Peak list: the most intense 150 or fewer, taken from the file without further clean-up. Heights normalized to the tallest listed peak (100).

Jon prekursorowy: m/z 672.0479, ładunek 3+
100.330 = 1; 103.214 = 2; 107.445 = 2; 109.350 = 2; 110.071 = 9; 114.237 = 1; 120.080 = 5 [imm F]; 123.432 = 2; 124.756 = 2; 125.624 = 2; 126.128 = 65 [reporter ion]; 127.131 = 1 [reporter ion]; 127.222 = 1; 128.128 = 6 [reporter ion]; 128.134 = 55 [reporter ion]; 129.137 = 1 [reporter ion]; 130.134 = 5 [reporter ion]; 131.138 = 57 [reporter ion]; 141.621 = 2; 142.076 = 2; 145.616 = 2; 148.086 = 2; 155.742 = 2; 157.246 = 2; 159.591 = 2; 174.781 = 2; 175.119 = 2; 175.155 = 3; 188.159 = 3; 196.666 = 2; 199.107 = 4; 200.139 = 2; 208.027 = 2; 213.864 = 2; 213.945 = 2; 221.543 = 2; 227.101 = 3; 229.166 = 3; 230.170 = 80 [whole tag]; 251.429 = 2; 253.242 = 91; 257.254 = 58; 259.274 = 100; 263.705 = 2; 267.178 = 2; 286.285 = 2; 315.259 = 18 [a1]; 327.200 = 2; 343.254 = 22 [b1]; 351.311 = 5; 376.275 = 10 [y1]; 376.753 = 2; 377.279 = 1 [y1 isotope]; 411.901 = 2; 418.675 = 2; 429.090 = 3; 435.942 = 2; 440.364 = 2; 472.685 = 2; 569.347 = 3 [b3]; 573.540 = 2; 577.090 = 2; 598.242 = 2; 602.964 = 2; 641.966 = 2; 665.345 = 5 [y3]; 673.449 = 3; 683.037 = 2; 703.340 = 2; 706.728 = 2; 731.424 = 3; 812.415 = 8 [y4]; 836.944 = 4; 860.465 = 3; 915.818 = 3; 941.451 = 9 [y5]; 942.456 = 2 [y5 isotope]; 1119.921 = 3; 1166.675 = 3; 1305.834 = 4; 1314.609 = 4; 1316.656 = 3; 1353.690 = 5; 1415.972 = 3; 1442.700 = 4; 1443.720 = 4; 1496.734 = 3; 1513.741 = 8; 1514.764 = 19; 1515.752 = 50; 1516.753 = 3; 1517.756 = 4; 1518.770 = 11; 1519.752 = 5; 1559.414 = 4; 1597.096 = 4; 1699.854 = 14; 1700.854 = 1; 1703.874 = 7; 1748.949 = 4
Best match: (tmt)-LPEFK(tmt)EFC(cam)EK(tmt) (0.90)
Modifications: a TMT 6/10/11-plex tag on the N-terminus, a TMT 6/10/11-plex tag on K5, carbamidomethylation on C8 and a TMT 6/10/11-plex tag on K10 | Calculated monoisotopic mass: 2013.1214 Da | Precursor mass error: +0.2 ppm | Share of listed intensity explained: 39% | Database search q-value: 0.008 | Source protein: Arginine kinase (MGAL_10B039074, A0A8B6G3L2) | Residues: 309-318 | Protein's organism: Mytilus galloprovincialis

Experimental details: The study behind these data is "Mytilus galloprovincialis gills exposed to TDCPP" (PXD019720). Organism of origin: Mytilus galloprovincialis. The sample: run type: fraction series; material: gills; mixed conditions: control, solvent control (acetone) and TDCPP 10 µg/L at 7 and 28 days; extract: high pH reversed-phase peptide fraction; fraction: fraction 5. Protein digestion was performed with trypsin. Spectrometer: LTQ Orbitrap Elite.